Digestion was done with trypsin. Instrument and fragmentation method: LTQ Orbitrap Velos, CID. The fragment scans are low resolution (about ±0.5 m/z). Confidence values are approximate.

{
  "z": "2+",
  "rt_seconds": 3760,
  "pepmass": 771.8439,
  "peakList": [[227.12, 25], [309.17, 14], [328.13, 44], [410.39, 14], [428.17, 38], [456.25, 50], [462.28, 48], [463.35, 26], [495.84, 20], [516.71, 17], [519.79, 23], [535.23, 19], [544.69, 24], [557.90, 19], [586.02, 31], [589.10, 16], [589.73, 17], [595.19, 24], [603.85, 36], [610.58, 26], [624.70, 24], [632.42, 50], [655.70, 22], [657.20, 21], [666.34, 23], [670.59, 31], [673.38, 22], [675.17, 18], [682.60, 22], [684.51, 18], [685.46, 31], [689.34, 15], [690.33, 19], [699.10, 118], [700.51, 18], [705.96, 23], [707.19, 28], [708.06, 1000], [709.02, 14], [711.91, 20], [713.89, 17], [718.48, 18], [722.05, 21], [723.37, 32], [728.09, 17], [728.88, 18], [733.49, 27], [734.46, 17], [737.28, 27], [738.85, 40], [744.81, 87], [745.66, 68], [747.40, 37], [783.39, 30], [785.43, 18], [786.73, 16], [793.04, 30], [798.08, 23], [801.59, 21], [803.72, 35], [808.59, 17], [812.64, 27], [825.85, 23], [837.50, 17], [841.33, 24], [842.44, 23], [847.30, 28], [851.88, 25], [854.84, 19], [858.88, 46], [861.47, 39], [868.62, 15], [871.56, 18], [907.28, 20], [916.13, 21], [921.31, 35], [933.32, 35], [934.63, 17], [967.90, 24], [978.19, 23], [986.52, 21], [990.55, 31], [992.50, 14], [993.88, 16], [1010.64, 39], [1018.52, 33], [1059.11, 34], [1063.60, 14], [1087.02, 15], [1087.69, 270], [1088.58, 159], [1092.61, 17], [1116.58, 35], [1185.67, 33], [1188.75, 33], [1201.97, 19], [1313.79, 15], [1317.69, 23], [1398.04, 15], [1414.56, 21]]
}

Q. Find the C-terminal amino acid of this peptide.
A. Glycine, written G.

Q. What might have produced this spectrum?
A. {"GAPETPGWDAVRDDG": 0.99}

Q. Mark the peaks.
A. {"708.06": "y13^2", "1087.69": "y10", "1088.58": "y10 iso1", "699.10": "y13-18^2", "456.25": "b5", "632.42": "y6", "462.28": "y4", "747.40": "y7", "1188.75": "y11", "990.55": "y9", "1317.69": "y12", "495.84": "y9^2"}

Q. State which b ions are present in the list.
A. b5.

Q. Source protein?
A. YkgJ family cysteine cluster protein (JK351_06085, A0A8T5CWE6), residues 280 to 294 (not unique: other genes encoding it, 1).

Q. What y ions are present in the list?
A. y4, y6, y7, y9, y10, y11, y12 and y13.